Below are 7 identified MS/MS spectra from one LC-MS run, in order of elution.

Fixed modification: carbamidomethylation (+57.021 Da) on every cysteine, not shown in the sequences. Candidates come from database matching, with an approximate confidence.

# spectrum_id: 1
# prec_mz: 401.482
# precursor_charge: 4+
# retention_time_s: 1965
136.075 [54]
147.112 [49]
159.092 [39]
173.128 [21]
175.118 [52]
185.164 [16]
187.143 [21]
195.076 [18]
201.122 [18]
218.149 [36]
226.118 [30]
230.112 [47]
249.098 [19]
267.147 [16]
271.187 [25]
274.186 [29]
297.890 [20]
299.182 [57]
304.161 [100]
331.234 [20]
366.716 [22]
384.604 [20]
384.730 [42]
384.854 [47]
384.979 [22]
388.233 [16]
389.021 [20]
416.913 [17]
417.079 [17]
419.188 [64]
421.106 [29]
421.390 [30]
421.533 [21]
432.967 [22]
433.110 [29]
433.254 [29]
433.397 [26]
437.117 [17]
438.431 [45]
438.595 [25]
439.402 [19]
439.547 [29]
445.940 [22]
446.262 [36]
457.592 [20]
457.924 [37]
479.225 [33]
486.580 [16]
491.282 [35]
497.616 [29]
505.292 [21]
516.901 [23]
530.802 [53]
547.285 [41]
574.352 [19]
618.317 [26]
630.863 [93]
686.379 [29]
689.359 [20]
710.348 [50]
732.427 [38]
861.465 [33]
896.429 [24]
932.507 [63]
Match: ITQSLKAEASKDIAK (prob. 0.99)
Calculated monoisotopic mass: 1601.8988 Da | Bond coverage: 10 of 14 | Taxon: Mus musculus | Neutral mass: 1601.899 Da
Marked peaks:
y12(2+)	630.863
y9	932.507
y10(2+)	530.802
y1	147.112
y7	732.427
y2	218.149
y4	446.262
y8	861.465
y13-17(2+)	686.379
y7(2+)	366.716
a2	187.143
y3	331.234
y5	574.352
y2-17	201.122
Looks chimeric with: KETHIVWYKDER/4 at m/z 401.71, with y1 175.118, y2 304.161, y3 419.188, y4 547.285, y5 710.348, y6 896.429

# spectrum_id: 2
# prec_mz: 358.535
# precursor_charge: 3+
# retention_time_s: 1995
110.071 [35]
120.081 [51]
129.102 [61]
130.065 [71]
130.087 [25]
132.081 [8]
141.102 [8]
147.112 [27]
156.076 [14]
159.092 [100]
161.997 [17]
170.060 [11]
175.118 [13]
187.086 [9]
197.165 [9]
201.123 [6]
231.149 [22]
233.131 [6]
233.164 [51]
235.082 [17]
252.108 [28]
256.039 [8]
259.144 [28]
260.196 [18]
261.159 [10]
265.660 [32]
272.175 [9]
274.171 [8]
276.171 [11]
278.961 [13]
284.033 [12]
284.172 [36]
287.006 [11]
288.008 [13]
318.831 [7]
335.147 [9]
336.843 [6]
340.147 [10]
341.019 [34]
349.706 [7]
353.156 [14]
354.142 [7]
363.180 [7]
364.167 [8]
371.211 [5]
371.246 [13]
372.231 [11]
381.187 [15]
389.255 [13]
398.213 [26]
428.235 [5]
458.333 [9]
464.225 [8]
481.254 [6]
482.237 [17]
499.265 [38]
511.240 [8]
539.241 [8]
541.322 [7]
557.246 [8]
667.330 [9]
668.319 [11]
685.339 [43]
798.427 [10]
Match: KFIWTNHK (prob. 0.99)
Calculated monoisotopic mass: 1072.5818 Da | Bond coverage: 6 of 7 | Taxon: Mus musculus | Neutral mass: 1072.583 Da
Marked peaks:
W immonium	159.092
y1-18	129.102
F immonium	120.081
int FI-28	233.164
y5	685.339
y4	499.265
y2	284.172
H immonium	110.071
b2-17	259.144
int NH	252.108
y1	147.112
y3	398.213
y1-17	130.087
y4-17	482.237
y3-17	381.187
int TNH	353.156
b3	389.255
b3-18	371.246
y5-17	668.319
b2	276.171
b3-17	372.231
int FI	261.159
y6	798.427
int TNH-18	335.147
y5-18	667.330
y4-18	481.254

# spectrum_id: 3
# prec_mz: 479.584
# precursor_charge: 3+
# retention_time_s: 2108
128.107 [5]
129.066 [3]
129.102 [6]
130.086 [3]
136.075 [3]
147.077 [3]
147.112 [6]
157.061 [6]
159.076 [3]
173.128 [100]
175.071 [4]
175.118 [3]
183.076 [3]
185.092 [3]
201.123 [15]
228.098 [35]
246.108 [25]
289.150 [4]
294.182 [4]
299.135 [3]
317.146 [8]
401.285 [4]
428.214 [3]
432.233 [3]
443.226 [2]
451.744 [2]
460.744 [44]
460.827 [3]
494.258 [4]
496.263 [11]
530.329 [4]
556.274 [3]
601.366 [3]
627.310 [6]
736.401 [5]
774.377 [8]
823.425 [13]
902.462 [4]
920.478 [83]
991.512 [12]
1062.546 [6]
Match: SISSAAPSK(gg)EAFK (prob. 0.99)
Calculated monoisotopic mass: 1435.7307 Da | Bond coverage: 9 of 12 | Taxon: Mus musculus | Neutral mass: 1435.730 Da
Marked peaks:
a2	173.128
y7	920.478
y7(2+)	460.744
int SSA-18	228.098
int SSA	246.108
b2	201.123
y6	823.425
y8	991.512
y8(2+)	496.263
int PSK(gg)EAF	774.377
int SSAA	317.146
y9	1062.546
int PSK(gg)EA	627.310
int SS-18	157.061
y1-18	129.102
y1	147.112
y5	736.401
y4	494.258
y2	294.182
y7-18	902.462
int SS	175.071
int SA	159.076
int SS-28	147.077
y1-17	130.086
int PSK(gg)E	556.274
int PS	185.092
b5-18	428.214
int K(gg)EA	443.226
y7-18(2+)	451.744

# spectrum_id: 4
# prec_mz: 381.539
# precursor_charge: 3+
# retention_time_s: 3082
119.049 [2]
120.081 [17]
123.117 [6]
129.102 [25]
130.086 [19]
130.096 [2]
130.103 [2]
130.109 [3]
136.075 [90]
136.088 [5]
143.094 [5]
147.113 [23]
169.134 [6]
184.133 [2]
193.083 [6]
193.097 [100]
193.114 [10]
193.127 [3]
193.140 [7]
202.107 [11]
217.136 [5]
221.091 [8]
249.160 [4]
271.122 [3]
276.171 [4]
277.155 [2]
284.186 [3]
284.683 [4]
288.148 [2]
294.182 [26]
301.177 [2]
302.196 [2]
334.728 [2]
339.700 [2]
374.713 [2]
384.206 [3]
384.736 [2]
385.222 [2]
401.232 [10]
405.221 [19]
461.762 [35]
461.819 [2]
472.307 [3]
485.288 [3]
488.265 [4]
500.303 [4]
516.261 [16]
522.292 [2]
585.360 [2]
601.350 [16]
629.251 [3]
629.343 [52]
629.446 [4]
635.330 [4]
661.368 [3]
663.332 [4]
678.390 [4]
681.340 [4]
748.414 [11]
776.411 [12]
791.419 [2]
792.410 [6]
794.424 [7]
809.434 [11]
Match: GYLMRVEFK (prob. 0.99)
Calculated monoisotopic mass: 1141.5954 Da | Bond coverage: 6 of 8 | Neutral mass: 1141.595 Da
Marked peaks:
a2	193.097
Y immonium	136.075
y7(2+)	461.762
y2	294.182
y1-18	129.102
y1	147.113
y6(2+)	405.221
y1-17	130.086
F immonium	120.081
int MRVE	516.261
y6	809.434
int LMR	401.232
b2	221.091
y6-17	792.410
y2-18	276.171
y5	678.390
int LMRV	500.303
y5-17	661.368
int RVE	385.222
y4	522.292
int MR	288.148
y6-18	791.419
y1-18 13C	130.103
y5(2+)	339.700
y2-17	277.155

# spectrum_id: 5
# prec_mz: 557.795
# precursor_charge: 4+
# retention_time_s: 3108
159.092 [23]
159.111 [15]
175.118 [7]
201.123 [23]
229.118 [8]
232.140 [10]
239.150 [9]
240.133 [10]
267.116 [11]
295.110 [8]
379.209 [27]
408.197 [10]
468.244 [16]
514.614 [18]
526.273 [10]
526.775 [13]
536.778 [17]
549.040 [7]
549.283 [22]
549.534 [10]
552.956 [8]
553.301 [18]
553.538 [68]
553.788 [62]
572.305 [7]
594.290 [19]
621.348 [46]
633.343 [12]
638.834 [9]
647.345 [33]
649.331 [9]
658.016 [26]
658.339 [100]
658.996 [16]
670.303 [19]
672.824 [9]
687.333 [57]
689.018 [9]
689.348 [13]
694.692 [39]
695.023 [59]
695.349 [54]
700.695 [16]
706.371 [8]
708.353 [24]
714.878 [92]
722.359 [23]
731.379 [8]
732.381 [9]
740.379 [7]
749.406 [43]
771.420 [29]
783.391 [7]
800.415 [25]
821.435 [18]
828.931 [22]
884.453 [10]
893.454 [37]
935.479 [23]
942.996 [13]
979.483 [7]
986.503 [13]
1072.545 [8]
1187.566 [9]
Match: KQSVEDILKDHWQK(gg)FGR (prob. 0.99)
Calculated monoisotopic mass: 2227.1498 Da | Bond coverage: 16 of 16 | Taxon: Mus musculus | Neutral mass: 2227.151 Da
Marked peaks:
y9(2+)	658.339
y10(2+)	714.878
precursor-17(4+)	553.538
precursor-17(4+) 13C	553.788
b6	687.333
y4	621.348
y5	749.406
y13(2+)	893.454
b11(2+)	647.345
y11(2+)	771.420
y3	379.209
y15(3+)	658.016
b7	800.415
W immonium	159.092
int VE-28	201.123
y6	935.479
y12(2+)	828.931
y8(2+)	594.290
b6-17	670.303
precursor-18(4+)	553.301
y11(3+)	514.614
y7(2+)	536.778
y6(2+)	468.244
y16(3+)	700.695
y15(2+)	986.503
y14(2+)	942.996
b2-17	240.133
y2	232.140
y13-18(2+)	884.453
y5-17	732.381
y8	1187.566
b11-17(2+)	638.834
y9-18(2+)	649.331
b2-18	239.150
y10-17(2+)	706.371
y7	1072.545
y12(3+)	552.956
b12-18(2+)	731.379
int VE	229.118
y1	175.118
b5	572.305
b12(2+)	740.379
b7-17	783.391

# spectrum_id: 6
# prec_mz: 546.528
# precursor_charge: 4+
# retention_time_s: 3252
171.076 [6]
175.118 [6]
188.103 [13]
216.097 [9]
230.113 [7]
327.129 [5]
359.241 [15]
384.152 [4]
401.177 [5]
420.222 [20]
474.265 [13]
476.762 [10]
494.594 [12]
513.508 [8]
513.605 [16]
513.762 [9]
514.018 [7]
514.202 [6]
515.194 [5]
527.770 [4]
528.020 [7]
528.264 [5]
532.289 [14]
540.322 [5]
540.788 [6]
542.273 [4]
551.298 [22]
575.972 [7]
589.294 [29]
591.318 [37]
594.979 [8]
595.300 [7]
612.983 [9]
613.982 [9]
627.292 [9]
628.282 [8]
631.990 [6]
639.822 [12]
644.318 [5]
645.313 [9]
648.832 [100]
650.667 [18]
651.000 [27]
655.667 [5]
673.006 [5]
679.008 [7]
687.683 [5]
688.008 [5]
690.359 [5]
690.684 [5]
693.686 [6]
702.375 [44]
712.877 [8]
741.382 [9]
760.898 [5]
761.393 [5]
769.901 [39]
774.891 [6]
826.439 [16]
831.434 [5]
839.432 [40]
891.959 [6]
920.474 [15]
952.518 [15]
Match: NTQGMLK(gg)DTQLHLDDALR (prob. 0.99)
Calculated monoisotopic mass: 2182.0801 Da | Bond coverage: 16 of 17 | Taxon: Mus musculus | Neutral mass: 2182.083 Da
Marked peaks:
y11(2+)	648.832
y6	702.375
y7	839.432
y12(2+)	769.901
y10(2+)	591.318
y5	589.294
y13(3+)	551.298
y7(2+)	420.222
y13(2+)	826.439
y12(3+)	513.605
y8	952.518
y3	359.241
y15(2+)	920.474
y9-17(2+)	532.289
a2	188.103
y4	474.265
y11-18(2+)	639.822
y8(2+)	476.762
y15(3+)	613.982
b2	216.097
b6	645.313
b6-18	627.292
y14(3+)	594.979
b6-17	628.282
int TQ	230.113
y1	175.118
y14(2+)	891.959
b5-18	514.202
y9(2+)	540.788
b3-17	327.129
b5-17	515.194
b4	401.177
y12-17(2+)	761.393
y17(3+)	690.359
y12-18(2+)	760.898
precursor-17(4+)	542.273
b4-17	384.152

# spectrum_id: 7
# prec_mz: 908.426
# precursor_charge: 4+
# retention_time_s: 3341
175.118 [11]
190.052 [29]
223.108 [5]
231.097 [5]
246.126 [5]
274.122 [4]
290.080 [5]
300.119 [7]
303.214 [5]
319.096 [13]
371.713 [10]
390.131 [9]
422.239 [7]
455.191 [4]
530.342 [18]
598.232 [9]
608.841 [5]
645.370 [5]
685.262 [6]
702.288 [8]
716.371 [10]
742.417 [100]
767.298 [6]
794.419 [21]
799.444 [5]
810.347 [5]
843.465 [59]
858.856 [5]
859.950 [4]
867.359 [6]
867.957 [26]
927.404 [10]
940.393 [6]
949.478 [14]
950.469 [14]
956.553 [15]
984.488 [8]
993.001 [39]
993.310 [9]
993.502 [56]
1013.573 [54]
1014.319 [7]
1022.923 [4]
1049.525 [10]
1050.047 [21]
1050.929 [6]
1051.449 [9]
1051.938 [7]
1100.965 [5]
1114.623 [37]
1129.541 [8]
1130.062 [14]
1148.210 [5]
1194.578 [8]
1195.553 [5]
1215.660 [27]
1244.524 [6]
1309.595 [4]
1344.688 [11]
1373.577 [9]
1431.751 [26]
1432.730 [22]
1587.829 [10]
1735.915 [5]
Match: (ac)-M(ox)EAAHSK(gg)STEECLSYFGVSETTGLTPDQVKR (prob. 0.99)
Calculated monoisotopic mass: 3629.6614 Da | Bond coverage: 26 of 30 | Taxon: Mus musculus | Neutral mass: 3629.675 Da
Marked peaks:
y6	742.417
y7	843.465
y18(2+) 13C	993.502
y9	1013.573
y18(2+)	993.001
y10	1114.623
b1	190.052
y11	1215.660
y16(2+)	867.957
y13	1431.751
y15(2+)	794.419
y4	530.342
y8	956.553
y17(2+)	949.478
b2	319.096
y1	175.118
y12	1344.688
b7	927.404
y19(2+)	1049.525
y6(2+)	371.713
y15	1587.829
y13(2+)	716.371
b3	390.131
b5	598.232
b11	1373.577
y20(2+)	1129.541
y18-17(2+)	984.488
y7(2+)	422.239
b6	685.262
b10	1244.524
b14(2+)	867.359
b17(2+)	1050.929
b15-17(2+)	940.393
b12(2+)	767.298
y2	303.214
int TE	231.097
int CL-28	246.126
y5	645.370
int EC	290.080
b14-17(2+)	858.856
int CL	274.122
b7-18(2+)	455.191

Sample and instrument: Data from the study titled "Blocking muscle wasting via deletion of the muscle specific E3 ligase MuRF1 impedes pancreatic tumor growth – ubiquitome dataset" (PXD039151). Organism of origin: Mus musculus. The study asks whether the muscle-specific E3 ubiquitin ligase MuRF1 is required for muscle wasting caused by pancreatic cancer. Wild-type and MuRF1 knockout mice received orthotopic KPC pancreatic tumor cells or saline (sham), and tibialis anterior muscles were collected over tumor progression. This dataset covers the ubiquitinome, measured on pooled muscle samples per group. Conditions of this sample: material: tibialis anterior muscle (pooled); extract: diGly (K-ε-GG) ubiquitin remnant peptide enrichment. The proteins had been digested by trypsin. Instrument: Orbitrap Fusion Lumos (fragmentation by HCD).